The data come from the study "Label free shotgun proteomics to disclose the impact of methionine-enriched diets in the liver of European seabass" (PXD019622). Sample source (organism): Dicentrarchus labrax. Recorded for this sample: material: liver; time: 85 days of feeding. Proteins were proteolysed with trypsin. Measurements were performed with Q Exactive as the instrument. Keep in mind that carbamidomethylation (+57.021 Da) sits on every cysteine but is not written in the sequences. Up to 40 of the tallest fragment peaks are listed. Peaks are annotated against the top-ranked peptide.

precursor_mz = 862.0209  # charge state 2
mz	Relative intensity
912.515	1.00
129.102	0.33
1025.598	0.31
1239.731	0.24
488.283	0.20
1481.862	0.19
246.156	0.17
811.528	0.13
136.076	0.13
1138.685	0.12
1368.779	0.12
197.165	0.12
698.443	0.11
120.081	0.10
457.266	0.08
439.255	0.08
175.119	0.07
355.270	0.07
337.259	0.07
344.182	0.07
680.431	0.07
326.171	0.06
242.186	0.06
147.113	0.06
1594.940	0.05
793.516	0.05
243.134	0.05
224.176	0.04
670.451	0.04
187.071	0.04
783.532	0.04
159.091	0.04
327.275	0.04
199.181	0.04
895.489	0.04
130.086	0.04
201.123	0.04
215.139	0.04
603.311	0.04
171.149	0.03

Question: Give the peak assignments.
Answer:
m/z 175.119: y1
m/z 246.156: y2
m/z 488.283: y4
m/z 603.311: y5
m/z 912.515: y8
m/z 1025.598: y9
m/z 1138.685: y10
m/z 1239.731: y11
m/z 1368.779: y12
m/z 1481.862: y13
m/z 1594.940: y14
m/z 242.186: b2
m/z 355.270: b3
m/z 698.443: b6
m/z 811.528: b7
m/z 895.489: y8-NH3
m/z 224.176: b2-H2O
m/z 337.259: b3-H2O
m/z 680.431: b6-H2O
m/z 793.516: b7-H2O
m/z 327.275: a3
m/z 670.451: a6
m/z 783.532: a7
m/z 215.139: internal-TL
m/z 243.134: internal-LE
m/z 326.171: internal-LET-H2O
m/z 344.182: internal-LET
m/z 457.266: internal-LLET

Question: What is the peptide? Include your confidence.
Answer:
* KLLETLLPLVDLEAR: secure, 99%

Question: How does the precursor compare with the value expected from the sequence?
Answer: Error -1.1 ppm vs. calculated m/z 862.0218.